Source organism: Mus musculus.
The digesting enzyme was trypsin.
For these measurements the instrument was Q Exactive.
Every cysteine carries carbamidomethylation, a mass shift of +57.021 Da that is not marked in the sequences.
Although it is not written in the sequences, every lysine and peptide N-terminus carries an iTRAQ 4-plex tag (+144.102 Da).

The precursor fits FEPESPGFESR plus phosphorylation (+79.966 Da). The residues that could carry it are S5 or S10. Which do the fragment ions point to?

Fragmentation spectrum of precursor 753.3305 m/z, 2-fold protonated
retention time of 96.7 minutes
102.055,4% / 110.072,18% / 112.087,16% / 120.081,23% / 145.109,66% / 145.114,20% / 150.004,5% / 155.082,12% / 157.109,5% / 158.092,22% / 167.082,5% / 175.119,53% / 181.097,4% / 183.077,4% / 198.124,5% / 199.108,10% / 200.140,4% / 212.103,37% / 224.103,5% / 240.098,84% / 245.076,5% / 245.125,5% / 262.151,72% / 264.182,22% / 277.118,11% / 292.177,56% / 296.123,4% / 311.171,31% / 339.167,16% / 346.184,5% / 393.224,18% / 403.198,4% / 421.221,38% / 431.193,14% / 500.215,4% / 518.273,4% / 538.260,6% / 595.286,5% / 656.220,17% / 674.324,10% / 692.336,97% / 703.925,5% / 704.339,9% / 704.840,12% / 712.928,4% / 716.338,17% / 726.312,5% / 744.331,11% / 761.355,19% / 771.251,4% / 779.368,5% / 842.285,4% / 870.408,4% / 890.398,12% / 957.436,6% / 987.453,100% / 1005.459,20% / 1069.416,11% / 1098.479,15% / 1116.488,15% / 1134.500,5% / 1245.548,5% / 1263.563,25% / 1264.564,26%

The modification lies on S5, hence FEPES[Phospho]PGFESR. A fit to y2 at 262.151, y4 at 538.260 and y6 at 692.336 is obtained with S5 and not with S10.

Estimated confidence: strong
Explained peaks: 102.055 imm E, 112.087 imm R-NH3, 120.081 imm F, 145.109 whole tag, 155.082 PG internal, 157.109 y1-H2O, 158.092 y1-NH3, 175.119 y1, 245.125 y2-NH3, 262.151 y2, 264.182 a1, 277.118 FE internal, 292.177 b1, 393.224 a2, 421.221 b2, 431.193 PGFE internal, 518.273 b3, 538.260 y4, 595.286 y5, 674.324 y6-H2O, 692.336 y6, 704.339 p-H3PO4²⁺, 704.840 p-H3PO4²⁺ 13C, 716.338 b5-H3PO4, 761.355 y7-H3PO4, 870.408 b7-H3PO4, 890.398 y8-H3PO4, 987.453 y9-H3PO4, 1116.488 y10-H3PO4